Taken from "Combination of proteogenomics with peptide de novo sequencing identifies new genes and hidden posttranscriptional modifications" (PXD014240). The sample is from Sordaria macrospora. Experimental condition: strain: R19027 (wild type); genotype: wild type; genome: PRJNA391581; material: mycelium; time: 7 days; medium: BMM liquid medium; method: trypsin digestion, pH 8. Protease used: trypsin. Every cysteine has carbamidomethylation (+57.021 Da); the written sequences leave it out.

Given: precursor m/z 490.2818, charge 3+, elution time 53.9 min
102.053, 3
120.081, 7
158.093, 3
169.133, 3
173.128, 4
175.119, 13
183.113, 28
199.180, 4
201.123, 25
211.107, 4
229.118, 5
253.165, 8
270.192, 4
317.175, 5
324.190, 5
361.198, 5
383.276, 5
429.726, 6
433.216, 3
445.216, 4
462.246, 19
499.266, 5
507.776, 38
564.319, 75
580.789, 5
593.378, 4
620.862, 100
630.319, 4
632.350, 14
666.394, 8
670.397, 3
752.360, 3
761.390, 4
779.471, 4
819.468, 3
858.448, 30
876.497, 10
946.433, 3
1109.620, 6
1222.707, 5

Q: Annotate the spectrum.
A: 175.119 y1, 361.198 y2, 462.246 y3, 632.350 y5, 761.390 y6, 858.448 y7, 429.726 y7²⁺, 507.776 y8²⁺, 564.319 y9²⁺, 620.862 y10²⁺, 670.397 y11²⁺, 229.118 b2, 158.093 y1-NH3, 445.216 y3-NH3, 499.266 y8-NH3²⁺, 1109.620 y9-H2O, 1222.707 y10-H2O, 211.107 b2-H2O, 324.190 b3-H2O, 593.378 b5-H2O, 819.468 b7-H2O, 876.497 b8-H2O, 102.053 a1, 201.123 a2, 270.192 int(LR), 383.276 int(LLR)

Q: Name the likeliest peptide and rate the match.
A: EVLLRPEGITWR (secure)

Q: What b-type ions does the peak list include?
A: b2.